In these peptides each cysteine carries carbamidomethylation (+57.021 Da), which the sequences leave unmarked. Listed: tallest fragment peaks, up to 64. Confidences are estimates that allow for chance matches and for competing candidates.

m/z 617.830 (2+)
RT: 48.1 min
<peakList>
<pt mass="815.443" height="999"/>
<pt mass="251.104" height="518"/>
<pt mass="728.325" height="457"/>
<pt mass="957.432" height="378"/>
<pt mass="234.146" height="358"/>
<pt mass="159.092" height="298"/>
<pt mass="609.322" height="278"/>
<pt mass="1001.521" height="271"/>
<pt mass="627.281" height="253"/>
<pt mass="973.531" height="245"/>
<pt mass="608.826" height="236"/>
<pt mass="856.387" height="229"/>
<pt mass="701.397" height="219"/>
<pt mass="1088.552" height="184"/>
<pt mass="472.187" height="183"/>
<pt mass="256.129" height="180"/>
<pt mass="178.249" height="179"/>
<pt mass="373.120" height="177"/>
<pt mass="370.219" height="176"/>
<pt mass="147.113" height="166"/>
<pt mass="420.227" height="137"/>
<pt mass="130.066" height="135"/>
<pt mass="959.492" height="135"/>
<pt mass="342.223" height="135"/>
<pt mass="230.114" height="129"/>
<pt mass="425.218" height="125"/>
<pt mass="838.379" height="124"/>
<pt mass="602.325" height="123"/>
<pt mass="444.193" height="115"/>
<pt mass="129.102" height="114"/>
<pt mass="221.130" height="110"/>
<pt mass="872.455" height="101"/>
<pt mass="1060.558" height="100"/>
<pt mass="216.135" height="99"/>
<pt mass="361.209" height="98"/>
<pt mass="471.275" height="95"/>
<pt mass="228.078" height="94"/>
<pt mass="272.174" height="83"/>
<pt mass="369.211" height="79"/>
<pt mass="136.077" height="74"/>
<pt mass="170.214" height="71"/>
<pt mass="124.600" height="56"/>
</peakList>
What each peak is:
mz,ion
147.11,y1+
234.15,y2+
420.23,y3+
602.33,b6+
701.40,b7+
815.44,b8+
1001.52,b9+
1088.55,b10+
129.10,y1-H2O+
216.14,y2-H2O+
973.53,a9+
1060.56,a10+
608.83,p-H2O++
609.32,p-NH3++
159.09,immonium W
Peptide candidates:
#1 RVATSSVNWSK	near certain
Explained intensity: 46%
Cleavages seen: 5 of 10
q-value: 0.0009
Probable co-eluting peptide: DYTQTSDYSR (2+, m/z 618.26): y3+ 425.22, y6+ 728.33, y7+ 856.39, y8+ 957.43

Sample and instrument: Sample source (organism): Caenorhabditis elegans. Sample details: material: whole body; genotype: wild type; treatment: Pseudomonas lurida MYb11; time: 12 h post L4 (young adult); medium: peptone-free medium plates. The proteins had been digested by trypsin. Mass spectrometer Orbitrap Fusion Lumos, fragmentation HCD.